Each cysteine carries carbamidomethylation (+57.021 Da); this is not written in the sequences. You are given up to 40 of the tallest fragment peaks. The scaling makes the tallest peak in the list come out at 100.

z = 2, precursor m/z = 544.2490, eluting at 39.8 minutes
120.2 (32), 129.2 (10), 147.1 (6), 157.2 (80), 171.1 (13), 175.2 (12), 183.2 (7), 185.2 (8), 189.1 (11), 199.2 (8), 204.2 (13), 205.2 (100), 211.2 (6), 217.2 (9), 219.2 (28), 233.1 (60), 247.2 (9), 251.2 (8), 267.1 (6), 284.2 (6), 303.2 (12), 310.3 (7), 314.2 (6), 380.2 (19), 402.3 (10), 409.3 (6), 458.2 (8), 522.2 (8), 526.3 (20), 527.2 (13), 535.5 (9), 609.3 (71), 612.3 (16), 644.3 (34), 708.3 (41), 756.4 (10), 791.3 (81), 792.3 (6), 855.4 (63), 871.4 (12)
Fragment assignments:
m/z 120.2: immonium F
m/z 157.2: y1-H2O
m/z 175.2: y1
m/z 205.2: a2
m/z 233.1: b2
m/z 380.2: b3
m/z 522.2: y4
m/z 535.5: prec-H2O++
m/z 609.3: y5
m/z 708.3: y6
m/z 855.4: y7
Peptide candidates:
  TMFVSEM(+15.99)AR, probability 0.99
PTMs: oxidation on M7; Formula: C45H74N12O15S2; Intensity explained: 56%; Backbone bonds with an ion: 5 of 8; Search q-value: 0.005; Protein match: N-acetyltransferase domain-containing protein (SPN3US_0191, G5DET4); Protein's organism: Salmonella phage

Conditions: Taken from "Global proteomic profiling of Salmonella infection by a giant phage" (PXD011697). Organism(s): Salmonella phage SPN3US. Experimental condition: material: cells; medium: M9CA medium with glucose. Protein digestion was performed with trypsin. Source instrument: Orbitrap Fusion Lumos. Fragment tolerance: 0.5 m/z.